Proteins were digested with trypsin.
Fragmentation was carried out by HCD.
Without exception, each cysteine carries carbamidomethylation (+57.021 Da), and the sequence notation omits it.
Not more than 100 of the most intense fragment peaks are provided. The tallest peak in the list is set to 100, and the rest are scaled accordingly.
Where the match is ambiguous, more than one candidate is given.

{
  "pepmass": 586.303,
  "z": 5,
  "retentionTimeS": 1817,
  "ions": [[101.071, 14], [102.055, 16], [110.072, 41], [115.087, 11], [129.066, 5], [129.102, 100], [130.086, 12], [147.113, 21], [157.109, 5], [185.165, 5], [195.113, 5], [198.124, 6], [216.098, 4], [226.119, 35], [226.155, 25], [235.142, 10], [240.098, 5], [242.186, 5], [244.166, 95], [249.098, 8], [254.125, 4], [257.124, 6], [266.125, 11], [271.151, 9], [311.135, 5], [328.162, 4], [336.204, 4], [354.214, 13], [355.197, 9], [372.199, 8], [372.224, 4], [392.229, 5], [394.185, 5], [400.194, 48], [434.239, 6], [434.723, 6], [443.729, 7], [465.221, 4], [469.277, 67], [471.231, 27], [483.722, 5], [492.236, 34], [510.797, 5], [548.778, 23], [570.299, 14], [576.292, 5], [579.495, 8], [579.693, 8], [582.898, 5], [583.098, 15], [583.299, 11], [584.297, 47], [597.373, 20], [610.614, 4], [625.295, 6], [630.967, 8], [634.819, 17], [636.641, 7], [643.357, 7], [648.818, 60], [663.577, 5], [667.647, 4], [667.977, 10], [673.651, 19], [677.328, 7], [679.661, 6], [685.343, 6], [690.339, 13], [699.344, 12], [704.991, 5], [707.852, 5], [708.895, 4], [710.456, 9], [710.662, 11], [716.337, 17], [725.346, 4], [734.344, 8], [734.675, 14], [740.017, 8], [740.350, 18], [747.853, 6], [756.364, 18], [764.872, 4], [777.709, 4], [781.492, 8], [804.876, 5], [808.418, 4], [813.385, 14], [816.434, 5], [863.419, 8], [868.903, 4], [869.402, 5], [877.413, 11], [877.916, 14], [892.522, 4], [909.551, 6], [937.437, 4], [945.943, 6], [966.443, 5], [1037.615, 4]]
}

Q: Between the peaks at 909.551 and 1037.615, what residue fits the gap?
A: Gap 128.064: glutamine (Q), residue mass 128.059.

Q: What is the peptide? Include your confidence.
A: {"RNEAPGSRDLAETNNQHQQALKPQPK": "99%"}

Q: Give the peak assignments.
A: 129.102 is y_1-H2O, 244.166 is y_2, 469.277 is y_4, 648.818 is b_12²⁺, 400.194 is b_3, 584.297 is b_11²⁺, 110.072 is imm(H), 226.119 is int(PQ), 492.236 is b_9²⁺, 471.231 is b_4, 226.155 is y_2-H2O, 548.778 is b_10²⁺, 147.113 is y_1, 597.373 is y_5, 673.651 is b_18³⁺, 756.364 is b_14²⁺, 740.350 is b_20³⁺ isotope, 716.337 is b_19³⁺, 102.055 is imm(E), 877.916 is b_16²⁺ isotope, 813.385 is b_15²⁺, 101.071 is imm(Q), 354.214 is y_3-H2O, 690.339 is b_13-H2O²⁺, 130.086 is y_1-NH3, 699.344 is b_13²⁺, 266.125 is int(QH), 877.413 is b_16²⁺, 235.142 is y_4²⁺, 271.151 is b_2, 355.197 is y_3-NH3, 710.456 is y_6, 740.017 is b_20³⁺, 781.492 is y_7, 630.967 is b_17³⁺, 372.199 is a_3, 643.357 is y_11-NH3²⁺, 747.853 is b_14-NH3²⁺, 909.551 is y_8, 198.124 is int(PQ-CO), 945.943 is b_17²⁺, 257.124 is int(QQ), 434.723 is b_8²⁺, 869.402 is b_16-NH3²⁺ isotope, 510.797 is y_9-NH3²⁺, 392.229 is y_10³⁺, 483.722 is b_9-NH3²⁺, 966.443 is b_9-NH3, 394.185 is int(QHQ), 242.186 is int(LK), 816.434 is y_14²⁺, 804.876 is b_15-NH3²⁺, 582.898 is precursor-NH3⁵⁺, 937.437 is b_17-NH3²⁺, 868.903 is b_16-NH3²⁺, 216.098 is int(TN), 1037.615 is y_9, 465.221 is int(HQQA), 328.162 is int(QQA), 708.895 is y_12²⁺, 254.125 is b_2-NH3, 892.522 is y_8-NH3, 777.709 is b_21³⁺, 372.224 is y_3

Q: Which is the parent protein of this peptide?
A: Golgi membrane protein 1 (Golm1, Q91XA2), residues 181 to 206.

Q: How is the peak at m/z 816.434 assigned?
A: The annotation at m/z 816.434 is y_14²⁺, which stands for the last 14 residues (TNNQHQQALKPQPK), charge 2+.

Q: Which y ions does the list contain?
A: y1, y2, y3, y4, y5, y6, y7, y8, y9, y10, y12 and y14.

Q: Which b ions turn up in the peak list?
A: b2, b3, b4, b8, b9, b10, b11, b12, b13, b14, b15, b16, b17, b18, b19, b20 and b21.